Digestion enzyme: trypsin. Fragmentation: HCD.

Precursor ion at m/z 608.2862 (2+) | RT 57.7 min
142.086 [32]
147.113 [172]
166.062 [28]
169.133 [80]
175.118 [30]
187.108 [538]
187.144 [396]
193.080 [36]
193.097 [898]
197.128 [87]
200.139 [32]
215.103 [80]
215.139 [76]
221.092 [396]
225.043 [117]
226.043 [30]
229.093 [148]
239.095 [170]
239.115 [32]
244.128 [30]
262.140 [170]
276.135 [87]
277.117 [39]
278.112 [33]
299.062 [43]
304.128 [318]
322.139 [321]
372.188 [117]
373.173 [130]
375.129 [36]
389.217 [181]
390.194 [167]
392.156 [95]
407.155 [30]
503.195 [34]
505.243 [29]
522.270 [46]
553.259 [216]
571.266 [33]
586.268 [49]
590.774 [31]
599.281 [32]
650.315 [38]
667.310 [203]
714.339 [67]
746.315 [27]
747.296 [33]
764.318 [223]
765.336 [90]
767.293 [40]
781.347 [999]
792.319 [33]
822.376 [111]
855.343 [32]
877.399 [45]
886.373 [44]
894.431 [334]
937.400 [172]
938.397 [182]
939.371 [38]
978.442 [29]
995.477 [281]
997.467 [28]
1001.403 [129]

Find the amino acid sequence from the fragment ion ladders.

The precursor's neutral mass is 1214.558 Da, given m/z 608.2862 and charge 2+.

For the y series, read from the C-terminus and start from water plus a proton (19.018):
y1 147.113: +128.095 = K
y2 262.140: +115.027 = D
y3 390.194: +128.054 = Q
y4 553.259: +163.065 = Y
y5 667.310: +114.051 = N
y6 781.347: +114.037 = N
y7 894.431: +113.084 = L/I
y8 995.477: +101.046 = T
The whole peptide (MH+) lies 220.09 above the last y ion, matching maybe G + Y; order not shown

b ladder as read from the N-terminus, with a proton (1.007) as the base:
b2 221.092: +220.085 = maybe G + Y; order not shown
b3 322.139: +101.047 = T

Result: <220.085>TLNNYQDK, incomplete where a mass is shown. I and L are not distinguished.

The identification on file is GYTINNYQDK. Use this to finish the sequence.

220.085 = GY (calculated 220.085)
The peptide's calculated mass is 1214.557 Da.

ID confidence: secure, 99%
Fragment ions:
mz,ion
147.113,y1
187.144,int(TI-CO)
193.097,a2
197.128,int(TI-H2O)
215.139,int(TI)
221.092,b2
229.093,int(NN)
244.128,y2-H2O
262.140,y2
278.112,int(NY)
304.128,b3-H2O
322.139,b3
372.188,y3-H2O
373.173,y3-NH3
390.194,y3
392.156,int(NNY)
407.155,int(YQD)
505.243,int(INNY)
553.259,y4
571.266,y9-NH3++
599.281,prec-H2O++
667.310,y5
764.318,y6-NH3
781.347,y6
877.399,y7-NH3
894.431,y7
937.400,b8-NH3
938.397,b8-NH3 13C
995.477,y8